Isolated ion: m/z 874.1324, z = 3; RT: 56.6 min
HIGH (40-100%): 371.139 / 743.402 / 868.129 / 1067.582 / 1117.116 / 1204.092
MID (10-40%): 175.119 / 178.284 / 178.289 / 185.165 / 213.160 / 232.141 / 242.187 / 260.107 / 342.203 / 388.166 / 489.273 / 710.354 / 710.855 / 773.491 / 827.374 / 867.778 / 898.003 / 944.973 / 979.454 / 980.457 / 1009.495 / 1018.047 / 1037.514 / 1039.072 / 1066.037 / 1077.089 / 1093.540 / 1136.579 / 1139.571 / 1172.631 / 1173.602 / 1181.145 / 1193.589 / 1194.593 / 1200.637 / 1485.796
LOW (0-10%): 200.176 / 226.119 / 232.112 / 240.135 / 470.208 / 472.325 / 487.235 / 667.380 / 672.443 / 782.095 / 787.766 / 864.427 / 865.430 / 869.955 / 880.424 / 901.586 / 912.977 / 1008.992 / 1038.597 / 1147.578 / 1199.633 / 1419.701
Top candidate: QMQVGGKD[Dehydrated]PLVPEENDKTTVIALR
Reliability: very low
Precursor neutral mass: 2619.375 Da
Assigned peaks: 175.119 y1, 472.325 y4, 672.443 y6, 773.491 y7, 901.586 y8, 1485.796 y13, 743.402 y13(2+), 898.003 y16(2+), 1039.072 y19(2+), 1067.582 y20(2+), 1117.116 y21(2+), 1181.145 y22(2+), 787.766 y22(3+), 260.107 b2, 388.166 b3, 487.235 b4, 1172.631 y22-17(2+), 371.139 b3-17, 470.208 b4-17, 1066.037 b20-18(2+), 232.112 a2, 868.129 prec-18(3+), 185.165 int. LV-28, 213.160 int. LV, 226.119 int. KD[Dehydrated]

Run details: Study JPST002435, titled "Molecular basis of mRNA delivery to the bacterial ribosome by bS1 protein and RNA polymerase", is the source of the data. Sample origin: Escherichia coli. Sample conditions: fraction: peptide SEC fraction 7. The protein sample was treated with trypsin for digestion. MS/MS on Orbitrap Fusion Lumos, fragmentation by HCD.